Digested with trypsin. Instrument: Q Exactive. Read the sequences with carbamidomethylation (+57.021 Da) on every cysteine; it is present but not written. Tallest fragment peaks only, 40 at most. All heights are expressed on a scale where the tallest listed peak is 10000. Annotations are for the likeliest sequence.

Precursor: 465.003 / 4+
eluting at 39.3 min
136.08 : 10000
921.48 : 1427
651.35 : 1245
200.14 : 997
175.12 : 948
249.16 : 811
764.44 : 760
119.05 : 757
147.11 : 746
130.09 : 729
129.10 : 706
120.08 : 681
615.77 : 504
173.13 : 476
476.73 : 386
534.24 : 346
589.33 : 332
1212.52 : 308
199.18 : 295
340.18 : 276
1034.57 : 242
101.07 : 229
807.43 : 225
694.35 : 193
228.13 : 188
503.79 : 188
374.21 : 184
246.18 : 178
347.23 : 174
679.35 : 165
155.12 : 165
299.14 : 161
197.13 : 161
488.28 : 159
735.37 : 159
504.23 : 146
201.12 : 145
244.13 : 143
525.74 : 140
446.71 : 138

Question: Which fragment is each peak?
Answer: 147.11 y1 +K | 246.18 y2 +V | 347.23 y3 +T | 589.33 y5 +NQ | 228.13 b2 +NL | 679.35 b6 | 340.18 b6++ | 921.48 b8 +IE | 1034.57 b9 +L | 129.10 y1-H2O | 130.09 y1-NH3 | 735.37 y6-NH3 | 200.14 a2 | 173.13 internal-TV-CO | 201.12 internal-TV | 101.07 imm(Q) | 136.08 imm(Y)

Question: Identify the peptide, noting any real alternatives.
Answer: NLKEHGIELAYNQTVK
Probability correct: 99%
Alternative assignments: none close

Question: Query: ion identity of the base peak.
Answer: The signal at m/z 136.08 is annotated imm(Y): the immonium ion of tyrosine.

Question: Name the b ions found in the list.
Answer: b2, b6, b8 and b9.